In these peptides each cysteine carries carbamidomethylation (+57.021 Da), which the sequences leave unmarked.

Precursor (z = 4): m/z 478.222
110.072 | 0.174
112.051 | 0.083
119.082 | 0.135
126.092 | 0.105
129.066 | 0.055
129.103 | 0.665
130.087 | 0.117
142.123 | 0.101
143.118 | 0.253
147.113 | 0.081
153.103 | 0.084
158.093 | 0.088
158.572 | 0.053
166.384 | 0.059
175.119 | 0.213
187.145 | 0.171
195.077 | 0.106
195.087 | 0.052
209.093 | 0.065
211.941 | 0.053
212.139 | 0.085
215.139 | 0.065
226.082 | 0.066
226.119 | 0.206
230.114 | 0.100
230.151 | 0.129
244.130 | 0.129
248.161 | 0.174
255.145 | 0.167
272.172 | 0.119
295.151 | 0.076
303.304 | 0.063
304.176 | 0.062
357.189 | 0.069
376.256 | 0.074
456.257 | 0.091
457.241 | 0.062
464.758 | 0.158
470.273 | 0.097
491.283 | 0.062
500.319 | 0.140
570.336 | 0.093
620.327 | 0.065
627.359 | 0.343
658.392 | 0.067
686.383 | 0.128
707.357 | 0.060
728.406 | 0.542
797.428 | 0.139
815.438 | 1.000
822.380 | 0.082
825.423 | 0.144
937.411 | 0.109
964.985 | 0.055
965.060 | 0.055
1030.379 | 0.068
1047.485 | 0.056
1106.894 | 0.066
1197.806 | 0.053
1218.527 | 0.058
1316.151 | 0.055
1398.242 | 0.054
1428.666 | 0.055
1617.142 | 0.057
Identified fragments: {"126.092": "y(3)^3", "129.103": "y(1)-H2O", "130.087": "y(1)-NH3", "147.113": "y(1)", "187.145": "a(2)", "215.139": "b(2)", "230.151": "y(2)-H2O", "248.161": "y(2)", "376.256": "y(3)", "457.241": "b(4)", "491.283": "y(4)", "620.327": "y(5)", "707.357": "y(6)", "822.380": "y(7)", "937.411": "y(8)"}
Matches:
  ITQNSGEDKDDSEDKTK (99%)
Modifications: none
Elemental formula: C75H124N22O36
Theoretical neutral mass: 1908.8549 Da
Organism: Mus musculus

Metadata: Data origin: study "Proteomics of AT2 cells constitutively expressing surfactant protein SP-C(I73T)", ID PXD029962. The sample was taken from Mus musculus. Sample conditions: strain: C57BL/6J; material: isolated lung alveolar type 2 cells; genotype: Sftpc I73T knock-in with Emc3 deletion in AT2 cells (I73T/CreERT;Emc3 flox/flox). The protease here was trypsin. Spectra from Q Exactive HF, fragmentation method HCD.